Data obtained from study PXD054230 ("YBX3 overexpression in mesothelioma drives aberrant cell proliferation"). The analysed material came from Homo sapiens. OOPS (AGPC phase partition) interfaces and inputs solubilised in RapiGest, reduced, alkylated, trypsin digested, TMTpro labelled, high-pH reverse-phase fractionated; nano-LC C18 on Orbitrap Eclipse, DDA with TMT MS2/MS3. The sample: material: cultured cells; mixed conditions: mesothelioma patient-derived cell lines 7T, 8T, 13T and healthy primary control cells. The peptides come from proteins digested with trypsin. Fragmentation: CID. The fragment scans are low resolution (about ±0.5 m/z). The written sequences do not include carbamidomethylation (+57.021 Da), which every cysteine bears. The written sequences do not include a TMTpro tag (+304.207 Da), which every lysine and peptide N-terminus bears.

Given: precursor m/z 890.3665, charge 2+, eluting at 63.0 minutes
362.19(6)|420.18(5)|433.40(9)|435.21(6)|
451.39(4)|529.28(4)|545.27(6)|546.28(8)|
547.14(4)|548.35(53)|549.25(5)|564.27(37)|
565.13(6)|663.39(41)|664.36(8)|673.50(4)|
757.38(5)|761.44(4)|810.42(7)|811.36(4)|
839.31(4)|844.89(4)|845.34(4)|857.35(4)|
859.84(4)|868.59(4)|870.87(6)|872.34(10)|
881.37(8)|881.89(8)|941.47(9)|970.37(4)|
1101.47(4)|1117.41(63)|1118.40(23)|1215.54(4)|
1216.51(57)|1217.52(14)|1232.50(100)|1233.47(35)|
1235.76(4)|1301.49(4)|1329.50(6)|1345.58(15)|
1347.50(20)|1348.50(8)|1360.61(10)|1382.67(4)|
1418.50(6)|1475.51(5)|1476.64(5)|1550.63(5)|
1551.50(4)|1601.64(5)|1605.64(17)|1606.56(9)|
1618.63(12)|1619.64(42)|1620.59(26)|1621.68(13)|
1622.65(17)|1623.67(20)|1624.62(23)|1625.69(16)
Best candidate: GAN[+0.9840]DFMCDEMER (almost certain, 99%)
Mods: deamidation on N3
Chemical formula: C65[13C]7H111N17[15N]2O27S3
Monoisotopic mass: 1778.7234 Da
Protein match: T-complex protein 1 subunit alpha (TCP1, P17987)
Taxon: Homo sapiens
Neutral mass: 1778.718 Da
Residues the ladder does not order: none
Matched peaks: 362.19 is b1; 420.18 is y6++; 433.40 is b2; 435.21 is y3; 546.28 is y4-H2O; 548.35 is b3; 549.25 is b3 iso1; 564.27 is y4; 565.13 is y4 iso1; 663.39 is b4; 664.36 is b4 iso1; 810.42 is b5; 811.36 is b5 iso1; 839.31 is y6; 881.37 is parent-H2O++; 941.47 is b6; 970.37 is y7; 1101.47 is b7; 1117.41 is y8; 1118.40 is y8 iso1; 1215.54 is y9-NH3; 1216.51 is b8; 1217.52 is b8 iso1; 1232.50 is y9; 1233.47 is y9 iso1; 1329.50 is y10-H2O; 1345.58 is b9; 1347.50 is y10; 1348.50 is y10 iso1; 1418.50 is y11; 1476.64 is b10; 1605.64 is b11; 1606.56 is b11 iso1